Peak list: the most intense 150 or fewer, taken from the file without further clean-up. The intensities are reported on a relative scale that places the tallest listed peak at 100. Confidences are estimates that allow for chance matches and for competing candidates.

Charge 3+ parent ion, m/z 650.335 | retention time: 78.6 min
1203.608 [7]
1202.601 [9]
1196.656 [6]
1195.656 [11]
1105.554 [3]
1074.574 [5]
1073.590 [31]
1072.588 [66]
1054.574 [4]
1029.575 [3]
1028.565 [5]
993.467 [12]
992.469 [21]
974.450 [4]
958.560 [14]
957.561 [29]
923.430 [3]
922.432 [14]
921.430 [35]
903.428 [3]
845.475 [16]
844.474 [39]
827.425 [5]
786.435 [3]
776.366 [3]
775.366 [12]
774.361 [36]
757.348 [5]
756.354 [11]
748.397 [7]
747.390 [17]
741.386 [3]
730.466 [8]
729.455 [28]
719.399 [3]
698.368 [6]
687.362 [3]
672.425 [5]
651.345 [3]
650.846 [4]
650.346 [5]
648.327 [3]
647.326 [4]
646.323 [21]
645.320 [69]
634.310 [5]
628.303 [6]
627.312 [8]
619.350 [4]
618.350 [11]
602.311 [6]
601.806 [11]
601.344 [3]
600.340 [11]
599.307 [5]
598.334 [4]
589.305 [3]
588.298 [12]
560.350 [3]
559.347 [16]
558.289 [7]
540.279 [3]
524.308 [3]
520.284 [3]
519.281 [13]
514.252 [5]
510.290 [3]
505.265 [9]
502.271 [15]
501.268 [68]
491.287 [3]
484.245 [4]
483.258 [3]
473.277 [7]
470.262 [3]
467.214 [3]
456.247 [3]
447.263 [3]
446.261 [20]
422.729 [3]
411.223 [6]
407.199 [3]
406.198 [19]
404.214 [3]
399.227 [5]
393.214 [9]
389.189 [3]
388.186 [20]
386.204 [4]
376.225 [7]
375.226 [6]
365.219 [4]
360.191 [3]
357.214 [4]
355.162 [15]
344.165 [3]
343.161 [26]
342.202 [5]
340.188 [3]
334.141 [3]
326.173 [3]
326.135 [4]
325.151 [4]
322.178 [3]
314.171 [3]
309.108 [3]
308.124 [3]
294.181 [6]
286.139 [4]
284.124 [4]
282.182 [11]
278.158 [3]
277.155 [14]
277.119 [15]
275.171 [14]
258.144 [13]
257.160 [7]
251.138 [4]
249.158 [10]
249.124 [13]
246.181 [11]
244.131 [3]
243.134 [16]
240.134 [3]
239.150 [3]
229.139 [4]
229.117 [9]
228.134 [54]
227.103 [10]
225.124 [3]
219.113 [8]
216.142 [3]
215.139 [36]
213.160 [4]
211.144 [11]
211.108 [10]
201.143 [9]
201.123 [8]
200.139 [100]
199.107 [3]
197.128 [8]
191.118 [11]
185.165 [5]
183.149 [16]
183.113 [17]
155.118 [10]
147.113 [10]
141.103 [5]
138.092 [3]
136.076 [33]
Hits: {"EIYLVEPLAFEGSPEQK": "confident"}
PTMs: none | Elemental formula: C90H137N19O29 | Intensity explained: 56% | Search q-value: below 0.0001 | Protein match: Beta-hexosaminidase subunit alpha (HEXA, Q0V8R6) | Position in protein: 433-449 | Species: Bos taurus | Neutral mass: 1947.983 Da
Fragment ions:
- y_1 +K, 147.113
- y_2 +Q, 275.171
- y_2^2, 138.092
- y_3 +E, 404.214
- y_4 +P, 501.268
- y_4^2, 251.138
- y_5 +S, 588.298
- y_6 +G, 645.320
- y_7 +E, 774.361
- y_8 +F, 921.430
- y_9 +A, 992.469
- y_10 +L, 1105.554
- y_11 +P, 1202.601
- y_11^2, 601.806
- b_2 +EI, 243.134
- b_3 +Y, 406.198
- b_4 +L, 519.281
- b_5 +V, 618.350
- b_6 +E, 747.390
- b_9 +PLA, 1028.565
- y_2-H2O, 257.160
- y_2-NH3, 258.144
- y_3-H2O, 386.204
- y_4-H2O, 483.258
- y_4-NH3, 484.245
- y_5-NH3^2, 286.139
- y_6-H2O, 627.312
- y_7-H2O, 756.354
- y_8-H2O, 903.428
- y_9-H2O, 974.450
- b_2-H2O, 225.124
- b_3-H2O, 388.186
- b_5-H2O, 600.340
- a_2, 215.139
- a_4, 491.287
- a_6, 719.399
- internal-PL-CO, 183.149
- internal-LV-CO, 185.165
- internal-AF-CO, 191.118
- internal-EP-CO, 199.107
- internal-VE-CO, 201.123
- internal-VE-H2O, 211.108
- internal-PL, 211.144
- internal-LV, 213.160
- internal-AF, 219.113
- internal-EP, 227.103
- internal-VE, 229.117
- internal-FE-CO, 249.124
- internal-IY-CO, 249.158
- internal-FE, 277.119
- internal-IY, 277.155
- internal-PLA, 282.182
- internal-EPL-H2O, 322.178
- internal-VEP, 326.173
- internal-FEG, 334.141
- internal-EPL, 340.188
- internal-LVE, 342.202
- internal-PEQ, 355.162
- internal-YLV, 376.225
- internal-EPLA, 411.223
- internal-YLVE, 505.265
- internal-PLAFE, 558.289
- imm(Y), 136.076
- a_2 13C, 216.142
- internal-IY 13C, 278.158
- b_3-H2O 13C, 389.189
- b_3 13C, 407.199
- y_4 13C, 502.271
- b_4 13C, 520.284
- y_5 13C, 589.305
- b_5-H2O 13C, 601.344
- y_11^2 13C, 602.311
- b_5 13C, 619.350
- y_6 13C, 646.323
- y_6 13C2, 647.326
- y_6 13C3, 648.327
- b_6 13C, 748.397
- y_7 13C, 775.366
- y_7 13C2, 776.366
- y_8 13C, 922.432
- y_8 13C2, 923.430
- y_9 13C, 993.467
- b_9 13C, 1029.575
- y_11 13C, 1203.608
Another precursor seems to contribute: NLDLDGIIAEVK (2+, m/z 650.36): b_2 228.134, y_2 246.181, b_3 343.161, y_3 375.226, y_4 446.261, b_4 456.247, y_5 559.347, y_6 672.425, y_7 729.455, y_8 844.474, y_9 957.561, y_10 1072.588

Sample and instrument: This sample is of Bos taurus origin. Experimental condition: strain: German Holstein; material: kidney cortex and medulla; medium: total mixed ration, 15% crude protein. Cleavage enzyme: trypsin. The data come from Q Exactive HF.